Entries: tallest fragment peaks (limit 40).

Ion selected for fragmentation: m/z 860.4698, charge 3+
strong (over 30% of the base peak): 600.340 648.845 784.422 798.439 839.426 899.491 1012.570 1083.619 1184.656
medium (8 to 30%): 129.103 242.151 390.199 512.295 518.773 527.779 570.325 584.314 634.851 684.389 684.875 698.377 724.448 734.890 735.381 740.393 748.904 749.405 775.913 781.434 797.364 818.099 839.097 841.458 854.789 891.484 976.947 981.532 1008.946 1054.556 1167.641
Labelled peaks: [(390.199, "y4+"), (600.340, "y6+ +PL"), (798.439, "y8+ +PT"), (899.491, "y9+ +T"), (1012.570, "y10+ +I"), (1083.619, "y11+ +A"), (1184.656, "y12+ +T"), (242.151, "b2+ +LQ"), (512.295, "b4+ +NR"), (891.484, "b8+"), (1054.556, "b9+ +Y"), (527.779, "b9++"), (1167.641, "b10+ +I"), (584.314, "b10++"), (648.845, "b11++ +E"), (698.377, "b12++ +V"), (748.904, "b13++ +T"), (784.422, "b14++ +A"), (129.103, "y1-H2O+"), (518.773, "b9-H2O++"), (740.393, "b13-NH3++"), (775.913, "b14-NH3++"), (981.532, "b18-H2O++"), (854.789, "parent-NH3+++"), (749.405, "b13++ iso1")]
Rank 1: LQNRPD(-18.01)GKYIEVTAITPTPLGEGK (85%)
Error: +4.7 ppm
Explained intensity: 73%
Cleavages seen: 13 of 23
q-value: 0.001
From protein: Formate--tetrahydrofolate ligase (fhs, A0A8S0VVP6)
Protein's organism: Acididesulfobacillus acetoxydans
Residues whose order the peaks leave open: L1-Q2, N3-R4, P5-K8, P17-T18, P19-L20, G21-K24

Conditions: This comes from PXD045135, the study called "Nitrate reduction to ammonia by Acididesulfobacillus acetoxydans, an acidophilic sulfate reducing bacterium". This sample is of Acididesulfobacillus acetoxydans origin. Digestion: trypsin. Peptides were fragmented with HCD and the spectra were recorded on Orbitrap Exploris 480.